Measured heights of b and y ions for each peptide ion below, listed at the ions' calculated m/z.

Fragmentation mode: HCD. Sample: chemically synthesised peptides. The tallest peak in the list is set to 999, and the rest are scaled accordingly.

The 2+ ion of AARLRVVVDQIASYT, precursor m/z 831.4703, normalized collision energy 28
120.0655   10 y1
283.1288   70 y2
299.1826   30 b3
370.1609   20 y3
433.2902   20 b8++
441.1980   20 y4
490.8036   999 b9++
554.2820   20 y5
554.8329   100 b10++
568.3678   20 b5
611.3749   110 b11++
646.8935   200 b12++
682.3406   160 y6
690.4095   210 b13++
760.4332   20 y13++
771.9412   270 b14++
865.5731   20 b8
980.6000   280 b9
1292.7798   10 b12
1363.7579   20 y12

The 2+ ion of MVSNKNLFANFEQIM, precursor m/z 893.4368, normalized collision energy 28
150.0583   726 y1
231.1162   686 b2
263.1424   777 y2
318.1482   323 b3
391.2010   373 y3
560.2861   726 b5
633.8186   616 b11++
698.3399   494 b12++
762.3692   969 b13++
787.4131   737 b7
818.9113   504 b14++
934.4815   999 b8
1005.5186   686 b9
1119.5615   878 b10
1266.6300   464 b11
1395.6726   706 b12

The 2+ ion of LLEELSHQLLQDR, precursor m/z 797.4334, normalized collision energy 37
175.1190   569 y1
227.1754   719 b2
290.1459   120 y2
356.2180   310 b3
418.2045   260 y3
455.2487   260 y7++
485.2606   230 b4
498.7647   150 y8++
531.2885   400 y4
532.2928   50 b9++
555.3067   90 y9++
619.8280   70 y10++
644.3726   539 y5
684.3493   110 y11++
685.3767   20 b6
740.8914   110 y12++
772.4312   669 y6
822.4356   100 b7
909.4901   629 y7
950.4942   120 b8
996.5221   999 y8
1063.5782   50 b9
1109.6062   380 y9
1176.6624   20 b10
1238.6488   240 y10
1367.6914   300 y11
1480.7754   30 y12

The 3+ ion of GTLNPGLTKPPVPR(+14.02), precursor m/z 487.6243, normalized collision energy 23
159.0764   90 b2
272.1605   20 b3
286.1874   20 y2
290.1843   120 y5++
386.2034   50 b4
404.7556   10 y7++
461.2976   20 y8++
482.3085   50 y4
483.2562   10 b5
489.8084   50 y9++
538.3348   999 y10++
579.3613   240 y5
595.3562   559 y11++
651.8983   549 y12++
707.4563   20 y6
808.5040   30 y7

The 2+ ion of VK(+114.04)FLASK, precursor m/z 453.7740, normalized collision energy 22
147.1128   140 y1
234.1448   210 y2
305.1819   240 y3
342.2136   260 b2
404.2398   180 y6++
418.2660   110 y4
489.2820   60 b3
565.3344   999 y5
602.3660   140 b4
673.4032   180 b5
760.4352   110 b6
807.4723   240 y6